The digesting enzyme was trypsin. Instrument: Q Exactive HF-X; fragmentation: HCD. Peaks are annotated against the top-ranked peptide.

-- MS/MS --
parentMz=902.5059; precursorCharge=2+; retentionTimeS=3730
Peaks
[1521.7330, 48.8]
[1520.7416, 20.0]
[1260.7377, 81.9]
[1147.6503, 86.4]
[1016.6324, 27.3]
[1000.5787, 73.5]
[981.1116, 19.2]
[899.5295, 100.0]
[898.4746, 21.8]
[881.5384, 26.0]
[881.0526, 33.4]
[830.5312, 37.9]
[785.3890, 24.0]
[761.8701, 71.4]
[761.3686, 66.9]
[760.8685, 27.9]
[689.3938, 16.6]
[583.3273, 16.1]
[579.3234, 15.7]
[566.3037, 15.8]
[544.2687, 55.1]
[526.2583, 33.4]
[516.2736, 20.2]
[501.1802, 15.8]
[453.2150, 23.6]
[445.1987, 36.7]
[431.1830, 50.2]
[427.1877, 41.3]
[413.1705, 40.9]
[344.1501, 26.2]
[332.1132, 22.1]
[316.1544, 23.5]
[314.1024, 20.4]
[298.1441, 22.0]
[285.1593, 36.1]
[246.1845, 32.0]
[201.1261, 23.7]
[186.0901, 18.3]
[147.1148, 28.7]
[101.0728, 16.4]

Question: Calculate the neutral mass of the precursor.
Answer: 1802.997 Da, found by subtracting 1.00728 from the m/z and multiplying the difference by 2.

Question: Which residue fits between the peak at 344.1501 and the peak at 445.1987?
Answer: Taking the difference yields 101.0486, in agreement with threonine (T), residue mass 101.0477.

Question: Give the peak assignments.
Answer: 899.5295 is y8+ | 1147.6503 is y10+ | 1260.7377 is y11+ | 1000.5787 is y9+ | 544.2687 is b5+ | 431.1830 is int DDTV | 427.1877 is b4-H2O+ | 445.1987 is b4+ | 526.2583 is b5-H2O+ | 246.1845 is y2+ | 147.1148 is y1+ | 344.1501 is b3+ | 201.1261 is a2+ | 316.1544 is a3+ | 332.1132 is int DDT | 314.1024 is int DDT-H2O | 516.2736 is a5+ | 689.3938 is y6+

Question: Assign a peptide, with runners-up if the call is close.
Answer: IDDTVLFTPLSLENVK
Posterior probability: 0.99

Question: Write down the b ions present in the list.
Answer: b3, b4 and b5.